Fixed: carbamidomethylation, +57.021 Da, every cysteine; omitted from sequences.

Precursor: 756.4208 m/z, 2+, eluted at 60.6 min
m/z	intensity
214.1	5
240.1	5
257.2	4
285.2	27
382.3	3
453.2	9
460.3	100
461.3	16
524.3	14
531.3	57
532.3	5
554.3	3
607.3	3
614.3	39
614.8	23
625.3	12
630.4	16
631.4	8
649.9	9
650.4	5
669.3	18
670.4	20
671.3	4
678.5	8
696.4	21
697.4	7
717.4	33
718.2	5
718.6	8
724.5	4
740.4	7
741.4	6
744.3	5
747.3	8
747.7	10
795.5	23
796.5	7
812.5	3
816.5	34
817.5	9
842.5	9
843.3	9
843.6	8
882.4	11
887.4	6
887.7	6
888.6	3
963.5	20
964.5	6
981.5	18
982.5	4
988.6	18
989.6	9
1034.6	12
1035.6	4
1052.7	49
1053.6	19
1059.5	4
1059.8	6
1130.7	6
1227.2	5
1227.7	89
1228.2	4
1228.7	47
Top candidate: AAAAPAATAVSVAP[Oxidation]SLK
Confidence in the match: fair, 70%
Fragment annotation:
460.3: y4
531.3: y5 +A
630.4: y6 +V
717.4: y7 +S
816.5: y8 +V
887.4: y9 +A
988.6: y10 +T
1059.5: y11 +A
1130.7: y12 +A
1227.7: y13 +P
614.3: y13++
649.9: y14++ +A
214.1: b3 +AAA
285.2: b4 +A
382.3: b5 +P
453.2: b6 +A
524.3: b7 +A
625.3: b8 +T
696.4: b9 +A
795.5: b10 +V
882.4: b11 +S
981.5: b12 +V
1052.7: b13 +A
607.3: b8-H2O
678.5: b9-H2O
963.5: b12-H2O
1034.6: b13-H2O
257.2: a4
747.7: parent-H2O++
461.3: y4 M+1
532.3: y5 M+1
631.4: y6 M+1
697.4: b9 M+1
796.5: b10 M+1
817.5: y8 M+1
964.5: b12-H2O M+1
982.5: b12 M+1
989.6: y10 M+1
1053.6: b13 M+1

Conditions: Sampled organism(s): Prymnesium parvum. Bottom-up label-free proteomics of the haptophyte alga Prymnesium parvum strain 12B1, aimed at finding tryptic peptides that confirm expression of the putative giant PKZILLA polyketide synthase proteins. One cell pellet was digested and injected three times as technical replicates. Experimental condition: strain: 12B1; material: lyophilized cell pellet; extract: tryptic peptides (urea/SDS lysate). The protease used was trypsin. Recorded with CID fragmentation (instrument: Orbitrap Fusion). Expect fragment mass errors of up to 0.5 m/z.